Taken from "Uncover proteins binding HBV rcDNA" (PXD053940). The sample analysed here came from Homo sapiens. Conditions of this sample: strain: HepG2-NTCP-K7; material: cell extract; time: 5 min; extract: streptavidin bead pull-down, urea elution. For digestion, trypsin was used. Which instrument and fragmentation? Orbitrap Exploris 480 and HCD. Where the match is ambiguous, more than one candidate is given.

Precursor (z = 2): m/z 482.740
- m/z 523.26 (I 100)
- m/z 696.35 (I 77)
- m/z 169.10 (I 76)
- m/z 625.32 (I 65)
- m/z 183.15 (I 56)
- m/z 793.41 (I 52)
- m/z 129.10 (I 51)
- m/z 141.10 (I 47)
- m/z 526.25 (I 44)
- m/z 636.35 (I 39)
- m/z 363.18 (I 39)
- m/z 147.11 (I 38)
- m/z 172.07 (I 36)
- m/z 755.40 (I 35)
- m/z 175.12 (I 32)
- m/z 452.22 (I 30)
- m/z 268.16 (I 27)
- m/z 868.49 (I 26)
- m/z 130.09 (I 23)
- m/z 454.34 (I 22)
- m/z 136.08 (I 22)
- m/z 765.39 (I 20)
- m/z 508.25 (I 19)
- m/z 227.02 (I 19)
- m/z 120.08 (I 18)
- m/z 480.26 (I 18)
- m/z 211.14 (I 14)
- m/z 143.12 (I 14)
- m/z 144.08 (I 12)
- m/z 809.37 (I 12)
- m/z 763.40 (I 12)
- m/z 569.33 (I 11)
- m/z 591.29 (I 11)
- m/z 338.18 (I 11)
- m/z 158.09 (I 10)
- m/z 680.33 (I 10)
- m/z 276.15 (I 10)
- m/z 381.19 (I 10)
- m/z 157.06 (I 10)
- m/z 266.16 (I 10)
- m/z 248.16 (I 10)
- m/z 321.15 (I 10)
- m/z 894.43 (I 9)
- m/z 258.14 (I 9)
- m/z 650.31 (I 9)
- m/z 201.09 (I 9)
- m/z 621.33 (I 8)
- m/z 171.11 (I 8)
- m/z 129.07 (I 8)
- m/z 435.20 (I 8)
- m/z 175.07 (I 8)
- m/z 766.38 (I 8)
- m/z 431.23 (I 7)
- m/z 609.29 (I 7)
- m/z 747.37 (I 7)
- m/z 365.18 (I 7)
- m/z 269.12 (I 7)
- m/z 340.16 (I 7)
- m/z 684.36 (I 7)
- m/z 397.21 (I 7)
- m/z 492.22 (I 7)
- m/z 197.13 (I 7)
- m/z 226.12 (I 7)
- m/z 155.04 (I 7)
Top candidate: (carb)-GAPAVYSEK (prob. 90%)
Modified residues: carbamylation on the N-terminus
Chemical formula: C42H65N11O15
Monoisotopic mass: 963.4662 Da
Backbone bonds with an ion: 7 of 8
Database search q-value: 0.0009
Protein: Unconventional myosin-XVIIIa (MYO18A, Q92614)
Species: Homo sapiens
Observed mass: 963.465 Da
What each peak is: y1-H2O = 129.10; y1-NH3 = 130.09; imm Y = 136.08; a2 = 144.08; y1 = 147.11; b2 = 172.07; y2-H2O = 258.14; int. PAV = 268.16; b3 = 269.12; y2 = 276.15; b4 = 340.16; y3 = 363.18; y7^2+ = 397.21; int. PAVY = 431.23; y4 = 526.25; y5 = 625.32; y6 = 696.35; y7 = 793.41